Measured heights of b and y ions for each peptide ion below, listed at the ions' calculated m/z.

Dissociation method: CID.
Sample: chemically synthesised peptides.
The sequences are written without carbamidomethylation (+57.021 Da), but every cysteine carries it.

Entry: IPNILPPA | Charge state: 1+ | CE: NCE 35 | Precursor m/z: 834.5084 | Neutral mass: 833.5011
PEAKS
284.160 280 = y_3+
325.187 260 = b_3+
397.245 40 = y_4+
438.271 490 = b_4+
551.355 1000 = b_5+
648.408 100 = b_6+
721.424 20 = y_7+

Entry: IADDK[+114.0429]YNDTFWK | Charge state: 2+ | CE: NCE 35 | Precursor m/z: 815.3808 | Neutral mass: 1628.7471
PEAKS
300.155 40 = b_3+
333.192 290 = y_2+
415.182 110 = b_4+
480.261 200 = y_3+
581.308 580 = y_4+
608.293 270 = y_8++
657.320 310 = b_5+
665.807 170 = y_9++
696.335 250 = y_5+
723.320 560 = y_10++
742.328 30 = b_11++
758.839 1000 = y_11++
810.378 10 = y_6+
820.384 30 = b_6+
934.427 90 = b_7+
973.441 780 = y_7+
1049.453 260 = b_8+
1150.501 90 = b_9+
1215.579 230 = y_8+
1297.570 190 = b_10+
1330.606 100 = y_9+
1445.633 90 = y_10+
1483.649 140 = b_11+

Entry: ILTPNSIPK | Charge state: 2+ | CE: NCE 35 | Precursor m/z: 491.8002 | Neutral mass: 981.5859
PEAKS
147.113 34 = y_1+
227.175 330 = b_2+
244.166 159 = y_2+
279.666 11 = y_5++
328.223 227 = b_3+
357.250 114 = y_3+
378.716 261 = y_7++
425.276 68 = b_4+
435.258 261 = y_8++
444.282 318 = y_4+
539.319 34 = b_5+
558.325 80 = y_5+
626.351 57 = b_6+
655.377 477 = y_6+
739.435 125 = b_7+
756.425 1000 = y_7+
836.488 45 = b_8+
869.509 45 = y_8+

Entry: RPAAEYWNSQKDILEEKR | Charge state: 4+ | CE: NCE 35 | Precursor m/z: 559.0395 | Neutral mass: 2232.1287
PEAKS
175.119 40 = y_1+
216.632 20 = y_3++
254.161 50 = b_2+
263.143 20 = b_5++
281.153 20 = y_4++
301.503 20 = y_7+++
303.214 190 = y_2+
325.198 20 = b_3+
337.695 110 = y_5++
344.674 30 = b_6++
386.887 20 = y_9+++
394.237 350 = y_6++
396.235 70 = b_4+
415.898 90 = y_10+++
432.257 180 = y_3+
437.714 150 = b_7++
444.555 20 = b_11+++
451.751 60 = y_7++
453.912 70 = y_11+++
482.897 70 = b_12+++
494.735 120 = b_8++
515.798 210 = y_8++
515.939 220 = y_12+++
520.592 90 = b_13+++
525.278 450 = b_5+
538.251 340 = b_9++
561.299 20 = y_4+
570.293 140 = y_13+++
579.828 70 = y_9++
601.300 50 = b_15+++
602.281 50 = b_10++
613.307 80 = y_14+++
623.344 490 = y_10++
636.987 60 = y_15+++
644.315 100 = b_16+++
660.666 150 = y_16+++
666.328 140 = b_11++
674.383 270 = y_5+
680.365 960 = y_11++
687.013 70 = b_17+++
688.341 660 = b_6+
693.016 210 = y_17+++
723.842 1000 = b_12++
773.405 480 = y_12++
780.384 520 = b_13++
787.467 70 = y_6+
836.926 60 = b_14++
854.936 100 = y_13++
874.421 140 = b_7+
901.447 80 = b_15++
902.494 120 = y_7+
919.458 50 = y_14++
954.976 20 = y_15++
965.968 70 = b_16++
988.464 40 = b_8+
990.495 20 = y_16++
1030.589 30 = y_8+
1075.496 20 = b_9+
1203.554 20 = b_10+

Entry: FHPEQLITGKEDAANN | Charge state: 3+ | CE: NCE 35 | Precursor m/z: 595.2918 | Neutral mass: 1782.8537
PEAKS
247.104 40 = y_2+
318.141 20 = y_3+
376.690 20 = b_6++
433.232 80 = b_7++
460.209 20 = y_9++
483.756 160 = b_8++
504.205 20 = y_5+
512.267 10 = b_9++
516.751 10 = y_10++
573.293 30 = y_11++
576.314 50 = b_10++
640.835 30 = b_11++
698.349 60 = b_12++
701.844 10 = y_13++
733.867 130 = b_13++
752.373 30 = b_6+
761.342 30 = y_7+
769.386 630 = b_14++
818.364 100 = y_8+
826.407 1000 = b_15++
865.457 50 = b_7+
919.412 20 = y_9+
966.504 20 = b_8+